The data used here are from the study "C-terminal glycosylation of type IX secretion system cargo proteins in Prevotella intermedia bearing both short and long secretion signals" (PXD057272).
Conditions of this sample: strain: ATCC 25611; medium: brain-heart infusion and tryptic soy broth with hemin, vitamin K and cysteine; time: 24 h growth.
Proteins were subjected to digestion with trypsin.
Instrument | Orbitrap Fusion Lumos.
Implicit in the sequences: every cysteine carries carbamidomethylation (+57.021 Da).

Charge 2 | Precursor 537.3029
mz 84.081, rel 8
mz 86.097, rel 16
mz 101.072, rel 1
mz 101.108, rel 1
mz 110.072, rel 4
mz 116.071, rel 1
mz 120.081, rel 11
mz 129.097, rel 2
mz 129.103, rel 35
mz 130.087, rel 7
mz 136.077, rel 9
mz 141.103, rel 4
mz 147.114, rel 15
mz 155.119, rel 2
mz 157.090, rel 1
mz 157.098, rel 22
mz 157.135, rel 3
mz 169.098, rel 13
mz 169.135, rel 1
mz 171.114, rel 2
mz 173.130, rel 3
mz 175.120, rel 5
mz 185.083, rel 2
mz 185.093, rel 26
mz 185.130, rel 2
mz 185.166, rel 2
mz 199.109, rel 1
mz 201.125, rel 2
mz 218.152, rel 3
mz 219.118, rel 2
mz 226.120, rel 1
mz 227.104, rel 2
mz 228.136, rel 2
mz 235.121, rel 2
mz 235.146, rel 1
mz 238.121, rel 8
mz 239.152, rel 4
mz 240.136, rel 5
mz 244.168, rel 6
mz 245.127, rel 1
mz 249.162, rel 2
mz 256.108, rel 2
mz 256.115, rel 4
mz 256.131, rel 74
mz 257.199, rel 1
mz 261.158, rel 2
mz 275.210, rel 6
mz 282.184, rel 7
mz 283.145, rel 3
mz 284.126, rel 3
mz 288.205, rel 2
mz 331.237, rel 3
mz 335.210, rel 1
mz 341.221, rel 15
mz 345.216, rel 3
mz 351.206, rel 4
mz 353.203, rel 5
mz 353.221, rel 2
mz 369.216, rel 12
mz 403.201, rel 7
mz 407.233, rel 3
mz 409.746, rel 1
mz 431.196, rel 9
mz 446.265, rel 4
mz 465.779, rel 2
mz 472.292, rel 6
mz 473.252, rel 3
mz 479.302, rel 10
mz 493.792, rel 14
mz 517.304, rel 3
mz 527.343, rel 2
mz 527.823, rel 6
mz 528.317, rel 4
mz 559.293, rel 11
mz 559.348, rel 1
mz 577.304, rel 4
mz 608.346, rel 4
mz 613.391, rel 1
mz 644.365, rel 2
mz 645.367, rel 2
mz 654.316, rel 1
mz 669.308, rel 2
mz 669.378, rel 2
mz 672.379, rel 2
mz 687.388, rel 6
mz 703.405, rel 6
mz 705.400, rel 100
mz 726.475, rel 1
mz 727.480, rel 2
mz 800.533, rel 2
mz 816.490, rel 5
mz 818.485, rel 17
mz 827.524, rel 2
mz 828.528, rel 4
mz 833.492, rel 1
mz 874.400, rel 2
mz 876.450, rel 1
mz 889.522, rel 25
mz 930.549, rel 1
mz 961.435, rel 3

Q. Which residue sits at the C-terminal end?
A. K = lysine.

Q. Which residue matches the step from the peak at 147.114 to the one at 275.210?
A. Spacing 128.096 -> lysine (K), residue mass 128.095.

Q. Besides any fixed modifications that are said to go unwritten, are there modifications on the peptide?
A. No, none to report.

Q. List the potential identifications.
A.
#1 SPALPEGFKK (99%)

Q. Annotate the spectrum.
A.
  84.081 imm(K-NH3)
  86.097 imm(L/I)
  101.108 imm(K)
  120.081 imm(F)
  129.103 y1-H2O
  130.087 y1-NH3
  141.103 internal PA-CO
  147.114 y1
  157.098 a2
  157.135 internal AL-CO
  169.098 internal PA
  185.093 b2
  185.130 internal AL
  199.109 internal PE-CO
  227.104 internal PE
  228.136 a3
  238.121 b3-H2O
  256.131 b3
  257.199 y2-H2O
  275.210 y2
  282.184 internal PAL
  284.126 internal PEG
  341.221 a4
  351.206 b4-H2O
  353.203 y6++
  369.216 b4
  409.746 y7++
  431.196 internal PEGF
  479.302 y4
  493.792 y9++
  559.293 internal PEGFK
  577.304 b6-H2O
  608.346 y5
  687.388 y6-H2O
  705.400 y6
  818.485 y7
  889.522 y8

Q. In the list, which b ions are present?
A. b2, b3 and b4.